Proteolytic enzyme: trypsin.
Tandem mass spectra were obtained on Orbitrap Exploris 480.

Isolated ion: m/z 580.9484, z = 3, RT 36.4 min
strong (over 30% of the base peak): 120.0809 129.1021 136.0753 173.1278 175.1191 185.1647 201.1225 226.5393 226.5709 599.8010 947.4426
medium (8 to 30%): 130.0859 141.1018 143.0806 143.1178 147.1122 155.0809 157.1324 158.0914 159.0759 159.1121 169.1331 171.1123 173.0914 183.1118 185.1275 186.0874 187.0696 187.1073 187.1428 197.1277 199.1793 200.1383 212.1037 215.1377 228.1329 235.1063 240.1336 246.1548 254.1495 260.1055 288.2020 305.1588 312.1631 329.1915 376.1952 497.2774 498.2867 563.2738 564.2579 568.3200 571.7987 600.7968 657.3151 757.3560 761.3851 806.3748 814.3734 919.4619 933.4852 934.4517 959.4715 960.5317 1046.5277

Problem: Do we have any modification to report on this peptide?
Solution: No modifications to list.

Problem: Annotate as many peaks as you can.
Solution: 175.12 (y1 +R) | 329.19 (y3 +PG) | 497.28 (y5 +PA) | 568.32 (y6 +A) | 599.80 (y11(2+)) | 657.32 (y12(2+) +D) | 757.36 (y14(2+) +AE) | 814.37 (y15(2+) +N) | 228.13 (b2 +LN) | 158.09 (y1-17) | 312.16 (y3-17) | 200.14 (a2) | 240.13 (internal APA) | 120.08 (imm(F))

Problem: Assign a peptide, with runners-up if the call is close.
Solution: LNAEDPDRDFAPAPGR (secure)

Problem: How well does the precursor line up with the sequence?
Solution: The computed m/z is 580.9482; the error is therefore +0.4 ppm.